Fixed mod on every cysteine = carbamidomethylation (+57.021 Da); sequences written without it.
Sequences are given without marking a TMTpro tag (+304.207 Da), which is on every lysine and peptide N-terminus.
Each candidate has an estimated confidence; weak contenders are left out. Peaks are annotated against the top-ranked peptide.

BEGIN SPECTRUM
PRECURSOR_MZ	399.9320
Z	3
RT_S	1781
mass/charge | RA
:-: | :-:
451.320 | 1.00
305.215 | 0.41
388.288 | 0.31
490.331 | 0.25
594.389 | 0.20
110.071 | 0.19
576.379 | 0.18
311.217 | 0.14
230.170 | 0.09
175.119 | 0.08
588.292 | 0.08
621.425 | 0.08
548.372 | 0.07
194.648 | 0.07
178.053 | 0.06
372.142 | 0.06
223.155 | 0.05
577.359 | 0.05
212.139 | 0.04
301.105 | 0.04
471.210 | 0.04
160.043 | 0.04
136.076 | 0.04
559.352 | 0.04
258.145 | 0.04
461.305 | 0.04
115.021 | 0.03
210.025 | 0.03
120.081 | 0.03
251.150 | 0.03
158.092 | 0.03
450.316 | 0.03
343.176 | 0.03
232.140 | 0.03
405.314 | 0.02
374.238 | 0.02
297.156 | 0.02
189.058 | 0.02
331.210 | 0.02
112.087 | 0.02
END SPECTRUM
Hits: not identified

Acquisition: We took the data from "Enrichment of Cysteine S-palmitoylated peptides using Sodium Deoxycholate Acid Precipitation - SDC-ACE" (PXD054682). The study covers Acyrthosiphon pisum and Mus musculus. Sample conditions: material: tissue membrane protein fraction (pooled TMT mix of six tissues); tmt channels: kidney, heart, brain, liver, brown adipose tissue, white adipose tissue (2 replicates each), tissue mixture; extract: SDC-ACE enriched de-palmitoylated peptides; method: TMTpro labelling, high pH RP fractionation, Orbitrap Exploris 480, HCD; fraction: high pH fraction 04. Digestion was done with trypsin. Method used for fragmentation: HCD.